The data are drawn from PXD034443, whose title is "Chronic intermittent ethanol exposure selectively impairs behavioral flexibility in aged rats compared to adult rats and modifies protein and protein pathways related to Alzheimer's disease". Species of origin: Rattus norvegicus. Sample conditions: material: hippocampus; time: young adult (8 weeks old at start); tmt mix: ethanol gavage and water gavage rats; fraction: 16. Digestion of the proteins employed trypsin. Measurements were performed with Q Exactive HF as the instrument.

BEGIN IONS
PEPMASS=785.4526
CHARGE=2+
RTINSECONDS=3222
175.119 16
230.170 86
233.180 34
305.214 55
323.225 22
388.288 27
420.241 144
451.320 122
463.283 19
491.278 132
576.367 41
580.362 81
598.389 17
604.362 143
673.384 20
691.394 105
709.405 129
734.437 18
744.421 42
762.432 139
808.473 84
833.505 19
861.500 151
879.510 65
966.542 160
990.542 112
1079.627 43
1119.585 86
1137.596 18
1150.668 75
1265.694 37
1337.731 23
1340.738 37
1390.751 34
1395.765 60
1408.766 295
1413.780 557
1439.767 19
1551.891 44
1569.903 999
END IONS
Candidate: (+304.21)-DAISAVEEK(+304.21)
Confidence in the match: 99%
Runners-up: nothing close
PTMs: a TMTpro tag on the N-terminus and a TMTpro tag on K9 | Chemical formula: C56[13C]14H118N12[15N]4O23 | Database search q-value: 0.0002 | Source protein: KIF-binding protein (Kifbp, Q4G074) | Protein positions: 368-376 | Taxon: Rattus norvegicus | Precursor neutral mass: 1568.891 Da | Order not shown by the fragments: none
Identified fragments: parent = 1569.903, y6 = 966.542, b6 = 861.500, b1 = 420.241, b3 = 604.362, b5 = 762.432, b2 = 491.278, y3 = 709.405, y1 = 451.320, b7 = 990.542, b4 = 691.394, b8 = 1119.585, y4 = 808.473, y2 = 580.362, y8 = 1150.668, y5 = 879.510, cleaved tag = 305.214, y7 = 1079.627, b5-H2O = 744.421, a3 = 576.367, b4-H2O = 673.384, a2 = 463.283, a6 = 833.505, a5 = 734.437